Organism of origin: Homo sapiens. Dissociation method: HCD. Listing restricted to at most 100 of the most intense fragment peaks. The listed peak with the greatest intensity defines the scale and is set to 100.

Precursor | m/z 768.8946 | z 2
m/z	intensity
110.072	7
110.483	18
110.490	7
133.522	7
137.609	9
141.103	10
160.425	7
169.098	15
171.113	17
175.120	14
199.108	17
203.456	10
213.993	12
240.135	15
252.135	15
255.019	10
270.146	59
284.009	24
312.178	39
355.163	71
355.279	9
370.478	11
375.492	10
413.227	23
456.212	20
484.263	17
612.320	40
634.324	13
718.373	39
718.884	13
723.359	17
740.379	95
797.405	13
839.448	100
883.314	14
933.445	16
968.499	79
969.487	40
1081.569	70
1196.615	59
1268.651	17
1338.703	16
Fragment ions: 175.120: y1, 312.178: y2, 413.227: y3, 484.263: y4, 612.320: y5, 740.379: y6, 839.448: y7, 968.499: y8, 1081.569: y9, 1196.615: y10, 634.324: y11++, 718.373: y13++, 199.108: b2, 270.146: b3, 456.212: b5, 797.405: b8, 723.359: y6-NH3, 252.135: b3-H2O, 171.113: a2, 141.103: int. PA-CO, 169.098: int. PA, 240.135: int. PAA, 355.163: int. PAAD, 110.072: imm. H
Hits:
1. TPAADLEVQQATHR 99%
Precursor error: +3.5 ppm
Backbone bonds with an ion: 13 of 13
Protein match: Ataxin-1 (ATXN1, P54253)
Neutral mass: 1535.775 Da
Residues whose order the peaks leave open: none